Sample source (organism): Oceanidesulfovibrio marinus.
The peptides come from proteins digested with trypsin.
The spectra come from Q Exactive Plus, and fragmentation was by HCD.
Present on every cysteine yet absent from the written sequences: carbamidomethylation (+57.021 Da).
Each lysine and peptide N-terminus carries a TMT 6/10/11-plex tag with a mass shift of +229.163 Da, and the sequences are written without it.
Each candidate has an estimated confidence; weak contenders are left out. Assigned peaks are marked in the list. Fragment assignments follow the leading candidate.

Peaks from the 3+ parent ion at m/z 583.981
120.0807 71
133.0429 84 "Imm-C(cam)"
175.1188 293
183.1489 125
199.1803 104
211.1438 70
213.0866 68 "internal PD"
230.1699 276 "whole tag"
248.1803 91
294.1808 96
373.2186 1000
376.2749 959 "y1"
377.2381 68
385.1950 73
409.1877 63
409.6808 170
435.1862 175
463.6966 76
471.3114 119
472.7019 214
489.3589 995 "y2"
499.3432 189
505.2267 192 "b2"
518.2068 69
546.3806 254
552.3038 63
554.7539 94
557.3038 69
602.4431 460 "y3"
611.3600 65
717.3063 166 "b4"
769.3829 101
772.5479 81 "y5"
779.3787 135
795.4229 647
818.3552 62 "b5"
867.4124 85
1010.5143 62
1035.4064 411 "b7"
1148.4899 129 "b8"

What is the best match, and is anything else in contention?
DCPDTCGLLIK
ID confidence: 99%
Not ruled out: none close